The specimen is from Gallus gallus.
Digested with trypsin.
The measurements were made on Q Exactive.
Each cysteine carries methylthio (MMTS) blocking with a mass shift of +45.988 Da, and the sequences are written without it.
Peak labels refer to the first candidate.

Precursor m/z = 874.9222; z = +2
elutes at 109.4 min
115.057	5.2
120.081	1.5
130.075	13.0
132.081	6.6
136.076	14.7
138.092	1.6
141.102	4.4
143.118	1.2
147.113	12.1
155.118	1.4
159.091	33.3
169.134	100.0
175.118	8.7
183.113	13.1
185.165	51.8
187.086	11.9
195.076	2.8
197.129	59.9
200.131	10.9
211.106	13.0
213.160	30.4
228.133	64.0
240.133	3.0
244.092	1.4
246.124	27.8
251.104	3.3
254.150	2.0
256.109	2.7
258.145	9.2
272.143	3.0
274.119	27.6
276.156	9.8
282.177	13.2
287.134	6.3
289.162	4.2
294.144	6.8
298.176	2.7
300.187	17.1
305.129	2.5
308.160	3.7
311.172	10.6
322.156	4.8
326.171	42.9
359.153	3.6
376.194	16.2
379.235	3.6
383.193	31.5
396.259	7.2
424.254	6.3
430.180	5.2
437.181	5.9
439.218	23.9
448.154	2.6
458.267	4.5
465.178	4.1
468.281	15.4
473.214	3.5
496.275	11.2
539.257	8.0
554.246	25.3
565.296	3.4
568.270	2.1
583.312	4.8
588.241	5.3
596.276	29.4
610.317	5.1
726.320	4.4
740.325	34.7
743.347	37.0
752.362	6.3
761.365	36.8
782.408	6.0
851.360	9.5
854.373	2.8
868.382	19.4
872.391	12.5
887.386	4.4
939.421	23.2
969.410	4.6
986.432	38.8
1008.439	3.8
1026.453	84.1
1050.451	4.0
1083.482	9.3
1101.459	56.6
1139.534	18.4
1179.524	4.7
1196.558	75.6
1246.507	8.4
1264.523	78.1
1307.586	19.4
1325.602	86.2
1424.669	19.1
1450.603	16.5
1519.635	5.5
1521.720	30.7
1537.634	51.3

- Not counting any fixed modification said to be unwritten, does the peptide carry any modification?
  No, there is none to report.

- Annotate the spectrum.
  147.113 -> y1 +K, 276.156 -> y2 +E, 439.218 -> y3 +Y, 554.246 -> y4 +D, 740.325 -> y5 +W, 868.382 -> y6 +Q, 939.421 -> y7 +A, 1026.453 -> y8 +S, 1139.534 -> y9 +I, 1196.558 -> y10 +G, 1325.602 -> y11 +E, 1424.669 -> y12 +V, 1521.720 -> y13 +P, 761.365 -> y13++, 228.133 -> b2 +IN, 424.254 -> b4 +PV, 610.317 -> b6 +EG, 258.145 -> y2-H2O, 851.360 -> y6-NH3, 1008.439 -> y8-H2O, 1179.524 -> y10-NH3, 1307.586 -> y11-H2O, 752.362 -> y13-H2O++, 211.106 -> b2-NH3, 308.160 -> b3-NH3, 396.259 -> a4, 169.134 -> internal PV-CO, 197.129 -> internal PV, 287.134 -> internal SAQ, 311.172 -> internal NPV, 326.171 -> internal PVE, 383.193 -> internal PVEG, 465.178 -> internal WDY, 473.214 -> internal SAQW, 496.275 -> internal PVEGI, 583.312 -> internal PVEGIS, 136.076 -> imm Y, 159.091 -> imm W

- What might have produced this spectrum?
  INPVEGISAQWDYEK 90%
Likely interfering peptide: LVSWYDNEFGYSNR/2 at m/z 875.40, with 175.118 -> y1, 213.160 -> b2, 289.162 -> y2, 376.194 -> y3, 539.257 -> y4, 596.276 -> y5, 743.347 -> y6, 872.391 -> y7, 986.432 -> y8, 1101.459 -> y9, 1264.523 -> y10, 1450.603 -> y11, 1537.634 -> y12